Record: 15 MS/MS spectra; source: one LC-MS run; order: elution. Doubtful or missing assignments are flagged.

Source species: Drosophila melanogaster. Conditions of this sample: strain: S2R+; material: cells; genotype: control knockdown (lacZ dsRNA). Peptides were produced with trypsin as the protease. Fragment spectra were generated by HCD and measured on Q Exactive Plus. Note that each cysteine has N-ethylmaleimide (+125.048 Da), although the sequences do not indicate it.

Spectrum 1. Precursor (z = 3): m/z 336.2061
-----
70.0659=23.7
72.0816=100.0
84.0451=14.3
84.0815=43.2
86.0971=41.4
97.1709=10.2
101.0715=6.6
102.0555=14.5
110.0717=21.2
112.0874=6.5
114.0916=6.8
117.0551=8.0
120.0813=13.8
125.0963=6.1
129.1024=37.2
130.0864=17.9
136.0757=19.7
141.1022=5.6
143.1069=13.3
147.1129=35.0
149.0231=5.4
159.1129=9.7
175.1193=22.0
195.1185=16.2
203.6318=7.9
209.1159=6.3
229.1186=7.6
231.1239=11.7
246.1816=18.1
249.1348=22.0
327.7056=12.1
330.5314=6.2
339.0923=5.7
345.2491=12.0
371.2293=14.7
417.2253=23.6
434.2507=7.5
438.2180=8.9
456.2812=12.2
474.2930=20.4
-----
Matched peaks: 147.1129 = y1, 246.1816 = y2, 345.2491 = y3, 474.2930 = y4, 371.2293 = y7++, 434.2507 = b4, 129.1024 = y1-H2O, 130.0864 = y1-NH3, 456.2812 = y4-H2O, 249.1348 = b2-NH3, 417.2253 = b4-NH3, 209.1159 = b4-NH3++, 330.5314 = prec-NH3+++, 229.1186 = internal VE, 70.0659 = imm(P), 72.0816 = imm(V), 84.0451 = imm(E-H2O), 84.0815 = imm(K-NH3), 102.0555 = imm(E), 110.0717 = imm(H)
Sequences that fit:
  KHPAVEVVK, probability 99%
Mods: none | Formula: C46H79N13O12 | Theoretical neutral mass: 1005.5971 Da | Error: -0.6 ppm | Intensity explained: 66% | Cleavages seen: 6 of 8 | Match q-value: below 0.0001 | Residues the ladder does not order: K1-H2, P3-A4

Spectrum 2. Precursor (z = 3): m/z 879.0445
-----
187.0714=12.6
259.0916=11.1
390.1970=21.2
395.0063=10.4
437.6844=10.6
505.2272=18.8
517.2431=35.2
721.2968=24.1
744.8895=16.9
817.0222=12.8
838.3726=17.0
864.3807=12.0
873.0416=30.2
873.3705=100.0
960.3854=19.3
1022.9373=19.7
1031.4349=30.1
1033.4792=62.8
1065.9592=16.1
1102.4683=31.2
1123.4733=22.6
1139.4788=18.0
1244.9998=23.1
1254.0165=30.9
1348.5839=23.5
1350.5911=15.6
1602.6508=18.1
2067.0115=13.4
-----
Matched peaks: 390.1970 = y3, 505.2272 = y4, 721.2968 = y6, 1033.4792 = y9, 517.2431 = y9++, 1348.5839 = y12, 838.3726 = y16++, 1139.4788 = y21++, 1254.0165 = y23++, 960.3854 = b8, 1031.4349 = b9, 1102.4683 = b10, 1602.6508 = b15, 1065.9592 = b20++, 1123.4733 = b21++, 1244.9998 = b23++, 1022.9373 = y19-NH3++, 873.0416 = prec-H2O+++, 873.3705 = prec-NH3+++, 187.0714 = internal GE, 259.0916 = internal EE
Sequences that fit:
  KDNSEQEEAANAGEEPSKSEDNEK, probability 90%
Mods: none | Formula: C103H163N31O50 | Theoretical neutral mass: 2634.1165 Da | Error: -1.8 ppm | Intensity explained: 86% | Cleavages seen: 11 of 23 | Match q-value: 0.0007 | Taxon: Drosophila melanogaster | Residues the ladder does not order: D2-N3, S4-E8, N11-A12, G13-E15, P16-K18, S19-E20, N22-E23

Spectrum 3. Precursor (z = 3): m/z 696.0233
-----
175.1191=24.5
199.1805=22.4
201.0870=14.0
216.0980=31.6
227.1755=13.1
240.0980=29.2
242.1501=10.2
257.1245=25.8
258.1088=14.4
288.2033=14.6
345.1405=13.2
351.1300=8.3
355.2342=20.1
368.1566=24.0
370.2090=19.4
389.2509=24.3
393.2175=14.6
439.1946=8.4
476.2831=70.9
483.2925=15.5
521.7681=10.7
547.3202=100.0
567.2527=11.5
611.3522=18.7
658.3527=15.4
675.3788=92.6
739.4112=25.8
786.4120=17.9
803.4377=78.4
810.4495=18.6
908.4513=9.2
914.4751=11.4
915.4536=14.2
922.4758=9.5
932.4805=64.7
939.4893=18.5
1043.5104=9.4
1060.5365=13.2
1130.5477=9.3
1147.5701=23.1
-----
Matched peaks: 175.1191 = y1, 288.2033 = y2, 389.2509 = y3, 476.2831 = y4, 547.3202 = y5, 675.3788 = y6, 803.4377 = y7, 932.4805 = y8, 1060.5365 = y9, 1147.5701 = y10, 227.1755 = b2, 355.2342 = b3, 483.2925 = b4, 611.3522 = b5, 739.4112 = b6, 810.4495 = b7, 939.4893 = b8, 658.3527 = y6-NH3, 786.4120 = y7-NH3, 393.2175 = y7-H2O++, 914.4751 = y8-H2O, 915.4536 = y8-NH3, 1043.5104 = y9-NH3, 521.7681 = y9-H2O++, 1130.5477 = y10-NH3, 199.1805 = a2, 201.0870 = internal AE, 216.0980 = internal SQ, 240.0980 = internal QE-H2O, 242.1501 = internal LQ, 257.1245 = internal QQ, 258.1088 = internal QE, 345.1405 = internal ESQ, 370.2090 = internal LQQ
Sequences that fit:
  LLQQQQAESQEQQASTLR, probability 99%
Mods: none | Formula: C85H144N28O33 | Theoretical neutral mass: 2085.0451 Da | Error: +1.4 ppm | Intensity explained: 93% | Cleavages seen: 16 of 17 | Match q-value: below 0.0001 | Taxon: Drosophila melanogaster | Residues the ladder does not order: none

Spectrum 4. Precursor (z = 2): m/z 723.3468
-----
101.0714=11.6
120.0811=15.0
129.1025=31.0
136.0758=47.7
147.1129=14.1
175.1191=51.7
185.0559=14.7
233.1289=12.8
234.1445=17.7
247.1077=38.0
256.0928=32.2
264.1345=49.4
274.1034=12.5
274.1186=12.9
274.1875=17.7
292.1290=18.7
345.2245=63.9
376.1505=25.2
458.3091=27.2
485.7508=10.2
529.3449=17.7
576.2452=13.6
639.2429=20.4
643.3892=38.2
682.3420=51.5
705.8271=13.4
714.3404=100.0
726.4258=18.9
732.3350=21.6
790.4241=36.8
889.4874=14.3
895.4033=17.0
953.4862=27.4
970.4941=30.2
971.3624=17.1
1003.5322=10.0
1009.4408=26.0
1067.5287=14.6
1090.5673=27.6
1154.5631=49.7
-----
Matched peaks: 175.1191 = y1, 274.1875 = y2, 345.2245 = y3, 458.3091 = y4, 529.3449 = y5, 643.3892 = y6, 790.4241 = y7, 953.4862 = y8, 1067.5287 = y9, 1154.5631 = y10, 292.1290 = b2, 726.4258 = y7-CH4SO, 889.4874 = y8-CH4SO, 1003.5322 = y9-CH4SO, 1090.5673 = y10-CH4SO, 274.1186 = b2-H2O, 639.2429 = b5-NH3, 971.3624 = b8-NH3, 101.0714 = a1, 264.1345 = a2, 714.3404 = prec-H2O++, 136.0758 = imm(Y)
Sequences that fit:
  QYSNYM[Oxidation]NAIAVR, probability 99%
Mods: oxidation on M6 | Formula: C62H96N18O20S | Theoretical neutral mass: 1444.6769 Da | Error: +1.5 ppm | Intensity explained: 64% | Cleavages seen: 10 of 11 | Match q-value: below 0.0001 | Taxon: Drosophila melanogaster | Residues the ladder does not order: Q1-Y2

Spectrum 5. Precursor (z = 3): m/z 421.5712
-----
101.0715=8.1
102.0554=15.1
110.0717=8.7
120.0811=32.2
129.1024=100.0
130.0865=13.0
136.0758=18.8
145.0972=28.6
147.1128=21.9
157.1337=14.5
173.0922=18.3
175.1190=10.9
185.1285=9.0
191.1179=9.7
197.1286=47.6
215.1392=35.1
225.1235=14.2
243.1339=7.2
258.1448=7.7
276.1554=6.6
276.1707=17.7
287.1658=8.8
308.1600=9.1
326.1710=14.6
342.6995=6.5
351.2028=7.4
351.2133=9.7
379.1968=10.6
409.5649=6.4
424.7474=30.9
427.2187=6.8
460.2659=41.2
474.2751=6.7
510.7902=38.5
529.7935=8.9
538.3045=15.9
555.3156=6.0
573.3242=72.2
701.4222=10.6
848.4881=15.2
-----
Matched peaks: 147.1128 = y1, 276.1554 = y2, 573.3242 = y5, 287.1658 = y5++, 701.4222 = y6, 351.2133 = y6++, 848.4881 = y7, 424.7474 = y7++, 460.2659 = y8++, 510.7902 = y9++, 243.1339 = b2, 129.1024 = y1-H2O, 130.0865 = y1-NH3, 258.1448 = y2-H2O, 555.3156 = y5-H2O, 342.6995 = y6-NH3++, 225.1235 = b2-H2O, 326.1710 = b3-H2O, 102.0554 = a1, 215.1392 = a2, 145.0972 = internal TA-CO, 173.0922 = internal TA, 276.1707 = internal FK, 427.2187 = internal PSIE, 120.0811 = imm(F)
Sequences that fit:
  ELTAFKPSIEK, probability 99%
Mods: none | Formula: C58H95N13O18 | Theoretical neutral mass: 1261.6918 Da | Error: -0.0 ppm | Intensity explained: 75% | Cleavages seen: 7 of 10 | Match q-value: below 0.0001 | Taxon: Drosophila melanogaster | Residues the ladder does not order: E1-L2, P7-I9

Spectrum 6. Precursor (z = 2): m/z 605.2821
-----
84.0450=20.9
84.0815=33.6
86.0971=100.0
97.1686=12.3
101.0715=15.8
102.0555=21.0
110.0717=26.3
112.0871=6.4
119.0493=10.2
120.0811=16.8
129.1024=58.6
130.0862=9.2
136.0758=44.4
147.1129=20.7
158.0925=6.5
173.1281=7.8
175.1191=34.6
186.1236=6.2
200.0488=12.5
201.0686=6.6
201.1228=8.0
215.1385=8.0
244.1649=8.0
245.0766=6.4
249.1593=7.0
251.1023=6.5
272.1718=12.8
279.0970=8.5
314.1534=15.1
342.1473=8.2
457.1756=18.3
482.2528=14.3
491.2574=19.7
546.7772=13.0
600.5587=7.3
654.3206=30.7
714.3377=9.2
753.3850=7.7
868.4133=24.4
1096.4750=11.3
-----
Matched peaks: 175.1191 = y1, 491.2574 = y5, 654.3206 = y6, 753.3850 = y7, 868.4133 = y8, 1096.4750 = y9, 342.1473 = b2, 457.1756 = b3, 158.0925 = y1-NH3, 314.1534 = a2, 86.0971 = imm(L/I), 112.0871 = imm(R-NH3), 136.0758 = imm(Y)
Sequences that fit:
  LCDVYGTSAR, probability 99%
Mods: only the fixed ones | Formula: C51H80N14O18S | Theoretical neutral mass: 1208.5496 Da | Error: +0.1 ppm | Intensity explained: 46% | Cleavages seen: 6 of 9 | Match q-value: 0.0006 | Taxon: Drosophila melanogaster | Residues the ladder does not order: G6-A9

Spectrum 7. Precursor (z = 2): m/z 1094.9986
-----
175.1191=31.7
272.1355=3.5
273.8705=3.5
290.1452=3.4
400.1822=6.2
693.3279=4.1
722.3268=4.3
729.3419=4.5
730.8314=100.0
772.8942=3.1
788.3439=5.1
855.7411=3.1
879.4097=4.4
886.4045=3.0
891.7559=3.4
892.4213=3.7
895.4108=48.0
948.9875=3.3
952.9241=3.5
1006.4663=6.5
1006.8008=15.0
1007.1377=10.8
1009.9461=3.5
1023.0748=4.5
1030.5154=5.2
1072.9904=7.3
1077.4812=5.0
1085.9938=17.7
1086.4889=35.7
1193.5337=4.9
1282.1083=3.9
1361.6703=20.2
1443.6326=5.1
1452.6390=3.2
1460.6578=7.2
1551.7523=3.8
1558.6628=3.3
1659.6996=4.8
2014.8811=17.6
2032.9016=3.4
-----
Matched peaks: 175.1191 = y1, 290.1452 = y2, 1460.6578 = y11, 730.8314 = y11++, 788.3439 = y12++, 895.4108 = y14++, 952.9241 = y15++, 1009.9461 = y16++, 400.1822 = b4, 729.3419 = b7, 2014.8811 = b17, 272.1355 = y2-H2O, 693.3279 = y5-NH3, 879.4097 = y6-NH3, 1193.5337 = y9-NH3, 1443.6326 = y11-NH3, 1558.6628 = y12-NH3, 1659.6996 = y13-NH3, 886.4045 = y14-H2O++, 1085.9938 = prec-H2O++, 1086.4889 = prec-NH3++
Sequences that fit:
  AVNDLTDSYGQEWTYRDR, probability 90%
Mods: none | Formula: C94H137N27O34 | Theoretical neutral mass: 2187.9821 Da | Error: +0.2 ppm | Intensity explained: 74% | Cleavages seen: 7 of 17 | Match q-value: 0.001 | Residues the ladder does not order: A1-V2, L5-T6, S8-R16

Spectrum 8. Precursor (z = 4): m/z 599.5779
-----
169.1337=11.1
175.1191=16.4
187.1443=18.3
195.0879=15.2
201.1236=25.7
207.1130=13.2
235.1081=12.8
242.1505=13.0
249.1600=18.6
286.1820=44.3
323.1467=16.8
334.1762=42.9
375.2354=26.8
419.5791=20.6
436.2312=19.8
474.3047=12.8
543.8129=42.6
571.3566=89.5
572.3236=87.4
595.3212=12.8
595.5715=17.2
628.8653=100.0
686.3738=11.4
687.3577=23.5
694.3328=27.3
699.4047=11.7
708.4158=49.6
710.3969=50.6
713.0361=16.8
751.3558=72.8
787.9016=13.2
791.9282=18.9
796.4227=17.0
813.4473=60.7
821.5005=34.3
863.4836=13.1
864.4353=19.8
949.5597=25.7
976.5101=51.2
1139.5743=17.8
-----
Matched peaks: 175.1191 = y1, 375.2354 = y3, 474.3047 = y4, 571.3566 = y5, 286.1820 = y5++, 708.4158 = y6, 821.5005 = y7, 949.5597 = y8, 543.8129 = y9++, 572.3236 = y10++, 628.8653 = y11++, 419.5791 = y11+++, 710.3969 = y12++, 791.9282 = y13++, 699.4047 = b6, 813.4473 = b7, 976.5101 = b8, 1139.5743 = b9, 787.9016 = b13++, 796.4227 = b7-NH3, 595.3212 = prec-NH3++++, 195.0879 = internal GH, 201.1236 = internal VT, 242.1505 = internal LQ, 323.1467 = internal GHQ, 436.2312 = internal LGHQ, 595.5715 = prec-NH3++++ iso1
Sequences that fit:
  KLQLDTNYYLGHQIHPVVTR, probability 99%
Mods: none | Formula: C109H171N31O30 | Theoretical neutral mass: 2394.2808 Da | Error: +0.7 ppm | Intensity explained: 75% | Cleavages seen: 13 of 19 | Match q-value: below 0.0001 | Taxon: Drosophila melanogaster | Residues the ladder does not order: K1-T6, V18-T19
Probable co-eluting peptide: GLYLGPQFM[Oxidation]R/2 at m/z 599.31, with 334.1762 = b3, 694.3328 = y5, 751.3558 = y6, 864.4353 = y7

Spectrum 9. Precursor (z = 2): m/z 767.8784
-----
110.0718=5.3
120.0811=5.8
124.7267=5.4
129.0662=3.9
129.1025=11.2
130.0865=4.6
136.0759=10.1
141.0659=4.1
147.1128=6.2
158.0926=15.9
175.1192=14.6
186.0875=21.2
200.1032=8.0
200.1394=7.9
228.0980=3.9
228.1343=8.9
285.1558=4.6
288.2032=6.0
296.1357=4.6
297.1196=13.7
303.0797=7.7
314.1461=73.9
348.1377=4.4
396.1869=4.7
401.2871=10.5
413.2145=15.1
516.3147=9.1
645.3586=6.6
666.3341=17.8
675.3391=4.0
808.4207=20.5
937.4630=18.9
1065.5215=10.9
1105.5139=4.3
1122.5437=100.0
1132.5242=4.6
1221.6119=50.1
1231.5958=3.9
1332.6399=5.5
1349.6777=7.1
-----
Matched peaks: 175.1192 = y1, 288.2032 = y2, 401.2871 = y3, 516.3147 = y4, 645.3586 = y5, 808.4207 = y6, 937.4630 = y7, 1065.5215 = y8, 1122.5437 = y9, 1221.6119 = y10, 1349.6777 = y11, 675.3391 = y11++, 186.0875 = b2, 314.1461 = b3, 413.2145 = b4, 1105.5139 = y9-NH3, 1332.6399 = y11-NH3, 666.3341 = y11-H2O++, 296.1357 = b3-H2O, 297.1196 = b3-NH3, 396.1869 = b4-NH3, 158.0926 = a2, 200.1032 = internal AQ, 200.1394 = internal QV-CO, 228.1343 = internal QV, 285.1558 = internal QVG, 136.0759 = imm(Y)
Sequences that fit:
  NAQVGQEYEDLLR, probability 99%
Mods: none | Formula: C65H103N19O24 | Theoretical neutral mass: 1533.7423 Da | Error: -0.1 ppm | Intensity explained: 87% | Cleavages seen: 11 of 12 | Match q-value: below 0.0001 | Taxon: Drosophila melanogaster | Residues the ladder does not order: N1-A2

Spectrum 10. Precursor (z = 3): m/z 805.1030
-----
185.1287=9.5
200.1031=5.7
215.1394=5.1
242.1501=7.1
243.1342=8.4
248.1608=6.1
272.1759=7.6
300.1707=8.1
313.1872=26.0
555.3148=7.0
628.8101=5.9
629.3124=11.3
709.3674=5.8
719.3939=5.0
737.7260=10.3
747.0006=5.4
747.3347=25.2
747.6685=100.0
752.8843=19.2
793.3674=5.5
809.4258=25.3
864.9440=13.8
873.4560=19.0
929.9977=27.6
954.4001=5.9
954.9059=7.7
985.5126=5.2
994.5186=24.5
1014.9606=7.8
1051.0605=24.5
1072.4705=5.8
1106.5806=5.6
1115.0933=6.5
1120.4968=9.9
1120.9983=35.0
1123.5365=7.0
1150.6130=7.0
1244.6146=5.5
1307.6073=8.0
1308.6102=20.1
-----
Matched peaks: 248.1608 = y2, 719.3939 = y6, 709.3674 = y12++, 752.8843 = y13++, 809.4258 = y14++, 873.4560 = y15++, 929.9977 = y16++, 994.5186 = y17++, 1051.0605 = y18++, 1115.0933 = y19++, 1150.6130 = y20++, 185.1287 = b2, 313.1872 = b3, 555.3148 = b5, 864.9440 = y15-NH3++, 985.5126 = y17-H2O++, 1106.5806 = y19-NH3++, 200.1031 = internal AQ, 215.1394 = internal LE-CO, 242.1501 = internal QL, 243.1342 = internal LE
Sequences that fit:
  IAQLELQLSNAEQQKTELQTK, probability 99%
Mods: none | Formula: C103H177N29O37 | Theoretical neutral mass: 2412.2860 Da | Error: +0.5 ppm | Intensity explained: 47% | Cleavages seen: 11 of 20 | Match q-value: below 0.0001 | Taxon: Drosophila melanogaster | Residues the ladder does not order: N10-K15, T16-Q19, T20-K21

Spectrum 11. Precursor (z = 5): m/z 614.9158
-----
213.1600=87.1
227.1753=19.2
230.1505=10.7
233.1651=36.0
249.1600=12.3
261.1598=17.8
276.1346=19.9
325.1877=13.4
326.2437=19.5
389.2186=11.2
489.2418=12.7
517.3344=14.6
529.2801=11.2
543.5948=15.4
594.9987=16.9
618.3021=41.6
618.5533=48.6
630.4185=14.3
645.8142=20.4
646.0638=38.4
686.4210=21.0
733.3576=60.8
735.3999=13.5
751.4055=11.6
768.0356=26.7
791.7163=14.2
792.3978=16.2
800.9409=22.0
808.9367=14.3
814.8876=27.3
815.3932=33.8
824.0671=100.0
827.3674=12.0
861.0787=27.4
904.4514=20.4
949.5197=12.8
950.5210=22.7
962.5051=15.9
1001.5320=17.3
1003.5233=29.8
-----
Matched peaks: 686.4210 = y6, 768.0356 = y20+++, 791.7163 = y21+++, 824.0671 = y22+++, 213.1600 = b2, 326.2437 = b3, 389.2186 = internal LFQ
Sequences that fit:
  LVLFQPAGTLEHADSVHYQMM[Oxidation]PVSQKK, probability 45%
  LVLFQPAGTLEHADSVHYQM[Oxidation]MPVSQKK, probability 45%
Taxon: Drosophila melanogaster

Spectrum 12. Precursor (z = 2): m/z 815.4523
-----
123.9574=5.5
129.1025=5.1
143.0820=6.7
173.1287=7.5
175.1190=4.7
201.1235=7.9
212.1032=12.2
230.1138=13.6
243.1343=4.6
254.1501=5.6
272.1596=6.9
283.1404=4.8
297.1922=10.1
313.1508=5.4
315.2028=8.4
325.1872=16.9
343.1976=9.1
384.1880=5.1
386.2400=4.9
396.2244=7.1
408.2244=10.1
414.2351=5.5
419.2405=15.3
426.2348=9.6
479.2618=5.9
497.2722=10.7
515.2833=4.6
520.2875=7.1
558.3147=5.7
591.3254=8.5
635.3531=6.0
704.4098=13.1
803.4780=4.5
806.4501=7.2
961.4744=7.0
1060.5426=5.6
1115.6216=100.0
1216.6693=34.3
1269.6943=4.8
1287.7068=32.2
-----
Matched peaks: 175.1190 = y1, 419.2405 = y3, 520.2875 = y4, 591.3254 = y5, 704.4098 = y6, 803.4780 = y7, 1115.6216 = y10, 558.3147 = y10++, 1216.6693 = y11, 1287.7068 = y12, 143.0820 = b2, 230.1138 = b3, 343.1976 = b4, 414.2351 = b5, 515.2833 = b6, 1269.6943 = y12-H2O, 635.3531 = y12-H2O++, 212.1032 = b3-H2O, 325.1872 = b4-H2O, 396.2244 = b5-H2O, 497.2722 = b6-H2O, 315.2028 = a4, 386.2400 = a5, 806.4501 = prec-H2O++, 173.1287 = internal SI-CO, 201.1235 = internal SI, 254.1501 = internal ASI-H2O, 272.1596 = internal ASI, 313.1508 = internal TPN, 384.1880 = internal ATPN
Sequences that fit:
  AASIATPNTVIATPFR, probability 99%
Mods: none | Formula: C73H120N20O22 | Theoretical neutral mass: 1628.8886 Da | Error: +0.9 ppm | Intensity explained: 85% | Cleavages seen: 11 of 15 | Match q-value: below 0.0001 | Taxon: Drosophila melanogaster | Residues the ladder does not order: P7-T9, P14-F15

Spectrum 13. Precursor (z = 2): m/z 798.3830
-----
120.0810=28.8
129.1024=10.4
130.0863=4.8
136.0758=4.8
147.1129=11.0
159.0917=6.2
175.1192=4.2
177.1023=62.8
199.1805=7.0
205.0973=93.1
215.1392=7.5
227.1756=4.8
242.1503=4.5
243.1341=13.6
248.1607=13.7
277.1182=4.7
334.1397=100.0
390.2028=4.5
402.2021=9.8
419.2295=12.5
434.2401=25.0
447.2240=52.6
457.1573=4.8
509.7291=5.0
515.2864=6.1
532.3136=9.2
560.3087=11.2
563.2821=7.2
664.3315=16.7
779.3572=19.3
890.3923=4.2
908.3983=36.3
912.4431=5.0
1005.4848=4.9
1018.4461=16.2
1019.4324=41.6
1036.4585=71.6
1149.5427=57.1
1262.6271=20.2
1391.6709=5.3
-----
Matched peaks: 147.1129 = y1, 248.1607 = y2, 434.2401 = y3, 563.2821 = y4, 664.3315 = y5, 779.3572 = y6, 908.3983 = y7, 1036.4585 = y8, 1149.5427 = y9, 1262.6271 = y10, 1391.6709 = y11, 205.0973 = b2, 334.1397 = b3, 447.2240 = b4, 560.3087 = b5, 129.1024 = y1-H2O, 130.0863 = y1-NH3, 890.3923 = y7-H2O, 1018.4461 = y8-H2O, 1019.4324 = y8-NH3, 509.7291 = y8-H2O++, 177.1023 = a2, 419.2295 = a4, 532.3136 = a5, 199.1805 = internal LI-CO, 215.1392 = internal EL-CO, 227.1756 = internal LI, 242.1503 = internal IQ, 243.1341 = internal EL, 277.1182 = internal FE, 390.2028 = internal FEL, 120.0810 = imm(F), 159.0917 = imm(W)
Sequences that fit:
  GFELIQEDTEWTK, probability 99%
Mods: none | Formula: C72H106N16O25 | Theoretical neutral mass: 1594.7515 Da | Error: -0.0 ppm | Intensity explained: 95% | Cleavages seen: 11 of 12 | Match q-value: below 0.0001 | Residues the ladder does not order: G1-F2

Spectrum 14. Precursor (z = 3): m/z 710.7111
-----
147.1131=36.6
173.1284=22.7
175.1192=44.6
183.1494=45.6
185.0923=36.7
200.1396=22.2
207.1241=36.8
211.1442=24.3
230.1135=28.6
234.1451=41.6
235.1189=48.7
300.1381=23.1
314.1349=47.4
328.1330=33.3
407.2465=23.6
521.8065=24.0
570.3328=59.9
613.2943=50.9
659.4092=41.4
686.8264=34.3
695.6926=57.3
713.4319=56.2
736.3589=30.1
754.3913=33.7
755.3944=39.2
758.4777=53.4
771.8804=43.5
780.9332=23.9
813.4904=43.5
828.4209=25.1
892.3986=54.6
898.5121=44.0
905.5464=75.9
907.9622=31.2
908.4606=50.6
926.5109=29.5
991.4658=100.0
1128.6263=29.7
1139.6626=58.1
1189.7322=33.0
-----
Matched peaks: 147.1131 = y1, 234.1451 = y2, 659.4092 = y6, 758.4777 = y7, 905.5464 = y8, 521.8065 = y9++, 1139.6626 = y10, 570.3328 = y10++, 780.9332 = y14++, 328.1330 = b2, 892.3986 = b7, 991.4658 = b8, 613.2943 = b10++, 686.8264 = b11++, 736.3589 = b12++, 771.8804 = b13++, 828.4209 = b14++, 300.1381 = a2, 207.1241 = internal PH-CO, 235.1189 = internal PH
Sequences that fit:
  CVIEHNAVPHFVALLQSK, probability 99%
Mods: only the fixed ones | Formula: C97H152N26O26S | Theoretical neutral mass: 2129.1092 Da | Error: +1.1 ppm | Intensity explained: 55% | Cleavages seen: 12 of 17 | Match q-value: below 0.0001 | Taxon: Drosophila melanogaster | Residues the ladder does not order: C1-V2, I3-E4, H5-A7, L15-Q16

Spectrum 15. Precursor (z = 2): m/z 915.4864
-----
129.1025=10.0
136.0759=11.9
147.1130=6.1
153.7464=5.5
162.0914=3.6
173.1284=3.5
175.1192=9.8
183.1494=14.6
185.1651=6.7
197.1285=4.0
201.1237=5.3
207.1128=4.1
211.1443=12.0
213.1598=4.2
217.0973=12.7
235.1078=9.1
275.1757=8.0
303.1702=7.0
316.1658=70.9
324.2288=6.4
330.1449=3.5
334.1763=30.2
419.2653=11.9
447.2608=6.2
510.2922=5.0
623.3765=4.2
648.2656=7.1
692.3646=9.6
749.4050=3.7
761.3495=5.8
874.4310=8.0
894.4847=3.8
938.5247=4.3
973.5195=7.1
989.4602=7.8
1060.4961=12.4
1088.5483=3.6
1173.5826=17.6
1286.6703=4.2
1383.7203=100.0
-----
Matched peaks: 147.1130 = y1, 648.2656 = y5, 761.3495 = y6, 874.4310 = y7, 989.4602 = y8, 1060.4961 = y9, 1173.5826 = y10, 1286.6703 = y11, 1383.7203 = y12, 692.3646 = y12++, 235.1078 = b2, 334.1763 = b3, 447.2608 = b4, 129.1025 = y1-H2O, 201.1237 = y2-NH3, 217.0973 = b2-H2O, 316.1658 = b3-H2O, 207.1128 = a2, 419.2653 = a4, 183.1494 = internal IP-CO, 185.1651 = internal VI-CO, 211.1443 = internal IP, 213.1598 = internal VI, 324.2288 = internal IPI, 510.2922 = internal PILAD, 623.3765 = internal PILADI
Sequences that fit:
  FSVIPILADILSDCAK, probability 99%
Mods: only the fixed ones | Formula: C84H136N18O25S | Theoretical neutral mass: 1828.9645 Da | Error: -3.4 ppm | Intensity explained: 83% | Cleavages seen: 11 of 15 | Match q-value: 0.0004 | Taxon: Drosophila melanogaster | Residues the ladder does not order: F1-S2, S12-A15